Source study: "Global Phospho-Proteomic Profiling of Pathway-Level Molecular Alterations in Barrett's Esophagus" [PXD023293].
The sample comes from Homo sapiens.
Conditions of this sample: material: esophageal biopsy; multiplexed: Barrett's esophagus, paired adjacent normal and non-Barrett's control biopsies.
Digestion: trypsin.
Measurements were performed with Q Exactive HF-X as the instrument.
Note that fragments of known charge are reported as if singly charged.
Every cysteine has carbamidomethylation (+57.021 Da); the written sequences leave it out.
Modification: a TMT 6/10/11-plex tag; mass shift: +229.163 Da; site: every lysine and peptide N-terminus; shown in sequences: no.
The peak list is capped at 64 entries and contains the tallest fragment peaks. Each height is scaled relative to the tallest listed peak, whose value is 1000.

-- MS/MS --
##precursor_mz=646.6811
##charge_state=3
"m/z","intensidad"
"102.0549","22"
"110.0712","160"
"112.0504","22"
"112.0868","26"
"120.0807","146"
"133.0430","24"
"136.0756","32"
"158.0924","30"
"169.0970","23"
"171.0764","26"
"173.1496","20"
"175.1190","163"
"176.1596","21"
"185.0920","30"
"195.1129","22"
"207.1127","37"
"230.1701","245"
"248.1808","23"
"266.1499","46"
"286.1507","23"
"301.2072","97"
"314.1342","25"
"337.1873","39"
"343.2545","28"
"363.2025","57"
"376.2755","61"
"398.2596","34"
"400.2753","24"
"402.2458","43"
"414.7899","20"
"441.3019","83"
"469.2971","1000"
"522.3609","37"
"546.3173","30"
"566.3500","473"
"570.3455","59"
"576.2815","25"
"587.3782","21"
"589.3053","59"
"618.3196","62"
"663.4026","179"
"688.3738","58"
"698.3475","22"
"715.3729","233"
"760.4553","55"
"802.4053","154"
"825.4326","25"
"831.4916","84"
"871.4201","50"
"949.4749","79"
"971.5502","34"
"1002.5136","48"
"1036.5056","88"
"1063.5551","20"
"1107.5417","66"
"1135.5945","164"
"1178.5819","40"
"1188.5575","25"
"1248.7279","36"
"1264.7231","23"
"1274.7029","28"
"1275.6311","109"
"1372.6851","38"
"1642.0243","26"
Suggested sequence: APAPPPAASFSPSEVQR
Confidence in the match: 0.99
Chemical formula: C84[13C]4H137N22[15N]O26
Calculated mass: 1937.0210 Da
Mass error: +0.3 ppm
Cleavages seen: 15 of 16
From protein: Fatty acid 2-hydroxylase (FA2H, Q7L5A8)
Measured neutral mass: 1937.021 Da
Fragment assignments:
102.0549  imm E
112.0868  imm R-NH3
120.0807  imm F
158.0924  y1-NH3
169.0970  int. PA
175.1190  y1
185.0920  int. SP
195.1129  int. PP
230.1701  intact tag
266.1499  y4++
286.1507  y2-NH3
301.2072  b1
314.1342  int. PSE
337.1873  int. PPAA
363.2025  int. PAPP
398.2596  b2
402.2458  y3
441.3019  a3
469.2971  b3
566.3500  b4
618.3196  y5
663.4026  b5
698.3475  y6-NH3
715.3729  y6
760.4553  b6
802.4053  y7
831.4916  b7
949.4749  y8
971.5502  b9-H2O
1036.5056  y9
1107.5417  y10
1178.5819  y11
1275.6311  y12
1372.6851  y13